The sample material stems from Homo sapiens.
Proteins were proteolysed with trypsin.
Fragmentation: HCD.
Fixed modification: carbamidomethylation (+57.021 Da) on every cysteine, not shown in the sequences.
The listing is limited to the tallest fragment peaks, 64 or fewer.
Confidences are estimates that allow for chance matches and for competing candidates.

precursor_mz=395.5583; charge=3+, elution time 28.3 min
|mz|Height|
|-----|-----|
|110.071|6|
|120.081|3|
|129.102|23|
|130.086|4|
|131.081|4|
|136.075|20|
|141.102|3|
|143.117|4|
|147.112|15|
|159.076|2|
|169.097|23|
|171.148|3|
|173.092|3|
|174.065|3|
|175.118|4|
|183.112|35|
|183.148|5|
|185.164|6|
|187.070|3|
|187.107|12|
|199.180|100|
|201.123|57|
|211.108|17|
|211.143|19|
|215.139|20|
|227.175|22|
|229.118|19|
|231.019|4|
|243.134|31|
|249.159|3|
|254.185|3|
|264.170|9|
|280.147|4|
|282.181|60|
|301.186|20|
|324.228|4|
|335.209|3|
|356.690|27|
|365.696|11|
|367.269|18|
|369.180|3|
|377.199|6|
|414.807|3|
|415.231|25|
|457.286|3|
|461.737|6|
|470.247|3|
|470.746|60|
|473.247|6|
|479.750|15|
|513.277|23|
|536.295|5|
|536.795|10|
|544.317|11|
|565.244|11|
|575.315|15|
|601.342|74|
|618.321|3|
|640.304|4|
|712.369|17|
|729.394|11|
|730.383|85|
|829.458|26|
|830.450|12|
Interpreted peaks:
ion	m/z
y1-H2O	129.102
y1-NH3	130.086
y1	147.112
int. Q(+0.98)G-CO	159.076
int. Q(+0.98)G	187.070
y2-NH3	187.107
a2	199.180
int. EV-CO	201.123
int. EV-H2O	211.108
int. LE-CO	215.139
b2	227.175
int. EV	229.118
int. LE	243.134
y3	301.186
y7-H2O²⁺	356.690
y7²⁺	365.696
y8²⁺	415.231
y4	457.286
y9-H2O²⁺	470.746
y9²⁺	479.750
y10²⁺	536.295
y5	544.317
y6	601.342
y7-H2O	712.369
y7	730.383
y8	829.458
Putative peptide: LLEVQ(+0.98)GSRPGK, 0.99
Calculated monoisotopic mass: 1183.6561 Da; Precursor error: -2.5 ppm; Bonds covered: 9 of 10; Source protein: Serine/threonine-protein phosphatase PP1-alpha catalytic subunit (PPP1CA, P62136); Position in protein: 16-26; Measured neutral mass: 1183.653 Da; Stretches of unproven order: P9-G10